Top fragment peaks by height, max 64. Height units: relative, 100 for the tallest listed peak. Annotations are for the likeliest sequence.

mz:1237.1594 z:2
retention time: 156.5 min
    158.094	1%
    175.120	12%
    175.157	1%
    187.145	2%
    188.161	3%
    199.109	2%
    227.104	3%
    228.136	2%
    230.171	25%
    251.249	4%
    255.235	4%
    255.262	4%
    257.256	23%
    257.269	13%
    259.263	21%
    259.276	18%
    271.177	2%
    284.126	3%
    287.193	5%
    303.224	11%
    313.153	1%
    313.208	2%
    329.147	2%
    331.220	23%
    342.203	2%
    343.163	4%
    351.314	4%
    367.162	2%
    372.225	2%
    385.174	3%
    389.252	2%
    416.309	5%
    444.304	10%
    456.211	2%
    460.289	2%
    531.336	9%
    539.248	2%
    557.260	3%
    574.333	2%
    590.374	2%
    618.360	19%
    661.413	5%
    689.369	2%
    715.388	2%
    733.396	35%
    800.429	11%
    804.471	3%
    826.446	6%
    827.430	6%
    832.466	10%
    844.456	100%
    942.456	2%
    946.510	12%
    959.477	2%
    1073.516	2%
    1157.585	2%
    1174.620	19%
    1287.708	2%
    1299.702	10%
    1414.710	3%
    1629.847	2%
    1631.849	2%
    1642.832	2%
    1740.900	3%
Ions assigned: y1-NH3 at 158.094; y1 at 175.120; int. PE-CO at 199.109; int. PE at 227.104; int. NL at 228.136; cleaved tag at 230.171; y2-NH3 at 271.177; int. PEG at 284.126; a1 at 303.224; int. DVN at 329.147; b1 at 331.220; int. LDI at 342.203; int. NLD at 343.163; y3-NH3 at 372.225; int. PEGT at 385.174; y3 at 389.252; a2 at 416.309; b2 at 444.304; int. PEGTA at 456.211; y4 at 460.289; b3 at 531.336; int. PEGTAT at 557.260; a4 at 590.374; b4 at 618.360; b5-H2O at 715.388; b5 at 733.396; a6 at 804.471; y8-H2O at 826.446; y8-NH3 at 827.430; b6 at 832.466; y8 at 844.456; y9-NH3 at 942.456; b7 at 946.510; y9 at 959.477; y10 at 1073.516; b9-NH3 at 1157.585; b9 at 1174.620; b10 at 1287.708; y12 at 1299.702; y13 at 1414.710; b13 at 1629.847; y16 at 1740.900
First choice: (tmt)-TISSDVNLDILNDPEGTATLR (confidence 0.75)
Precursor neutral mass: 2472.304 Da

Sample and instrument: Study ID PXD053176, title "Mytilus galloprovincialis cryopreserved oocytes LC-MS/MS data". The sample was prepared from Mytilus galloprovincialis. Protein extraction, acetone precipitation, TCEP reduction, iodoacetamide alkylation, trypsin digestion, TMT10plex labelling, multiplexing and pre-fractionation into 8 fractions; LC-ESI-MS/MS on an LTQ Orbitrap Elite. Sample details: material: oocytes; multiplexed conditions: seawater control, DMSO 1.5 M, ethylene glycol 1.5 M, each cryoprotectant with flash freezing or monitored slow freezing; fraction: 3. Proteins were digested with trypsin. Spectrometer: LTQ Orbitrap Elite.